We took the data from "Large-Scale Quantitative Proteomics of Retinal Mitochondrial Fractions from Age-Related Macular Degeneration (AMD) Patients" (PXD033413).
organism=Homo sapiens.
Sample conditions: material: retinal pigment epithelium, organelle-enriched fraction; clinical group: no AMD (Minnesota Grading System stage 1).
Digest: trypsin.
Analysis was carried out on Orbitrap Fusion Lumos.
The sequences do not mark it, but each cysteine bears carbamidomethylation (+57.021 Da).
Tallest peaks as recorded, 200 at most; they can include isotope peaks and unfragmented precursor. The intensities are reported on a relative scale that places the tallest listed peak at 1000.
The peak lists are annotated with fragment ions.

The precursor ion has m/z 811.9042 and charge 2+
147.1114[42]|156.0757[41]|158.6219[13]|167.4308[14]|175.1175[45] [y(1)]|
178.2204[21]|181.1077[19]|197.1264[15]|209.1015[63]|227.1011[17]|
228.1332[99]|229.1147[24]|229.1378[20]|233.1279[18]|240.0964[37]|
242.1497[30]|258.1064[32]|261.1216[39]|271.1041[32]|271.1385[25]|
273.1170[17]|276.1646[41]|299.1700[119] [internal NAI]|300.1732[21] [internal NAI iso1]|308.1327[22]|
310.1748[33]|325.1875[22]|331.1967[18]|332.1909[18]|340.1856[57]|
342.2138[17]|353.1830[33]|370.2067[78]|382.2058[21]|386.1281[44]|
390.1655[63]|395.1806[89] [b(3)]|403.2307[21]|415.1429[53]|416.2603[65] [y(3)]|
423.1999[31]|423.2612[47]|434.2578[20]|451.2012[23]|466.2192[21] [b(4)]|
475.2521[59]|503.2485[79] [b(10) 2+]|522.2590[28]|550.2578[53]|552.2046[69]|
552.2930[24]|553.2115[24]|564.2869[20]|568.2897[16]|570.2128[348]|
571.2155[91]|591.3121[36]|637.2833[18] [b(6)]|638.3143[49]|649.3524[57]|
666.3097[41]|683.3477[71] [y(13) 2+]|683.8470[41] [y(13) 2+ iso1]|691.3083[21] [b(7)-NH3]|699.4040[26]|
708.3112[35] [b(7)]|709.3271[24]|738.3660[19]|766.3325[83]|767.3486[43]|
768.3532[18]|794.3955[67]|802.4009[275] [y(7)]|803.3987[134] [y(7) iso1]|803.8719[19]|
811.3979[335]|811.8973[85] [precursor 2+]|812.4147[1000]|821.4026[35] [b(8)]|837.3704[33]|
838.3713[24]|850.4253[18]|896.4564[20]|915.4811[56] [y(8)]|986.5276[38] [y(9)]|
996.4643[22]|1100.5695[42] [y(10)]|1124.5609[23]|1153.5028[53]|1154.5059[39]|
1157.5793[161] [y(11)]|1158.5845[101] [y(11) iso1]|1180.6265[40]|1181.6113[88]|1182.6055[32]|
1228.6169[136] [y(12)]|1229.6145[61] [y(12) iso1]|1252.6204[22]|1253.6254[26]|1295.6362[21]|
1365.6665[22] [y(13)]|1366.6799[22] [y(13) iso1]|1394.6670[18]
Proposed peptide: WAHAGNAIPSSDQIR
Assignment confidence: very strong
Modified residues: none
Formula: C70H107N23O22
Error: -1.4 ppm
Share of listed intensity explained: 29%
Bond coverage: 10 of 14
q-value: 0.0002
Source protein: Protein ERGIC-53 (LMAN1, P49257)
Neutral mass: 1621.794 Da
Order taken from the database: W1-A2, P9-S10, S11-D12, Q13-I14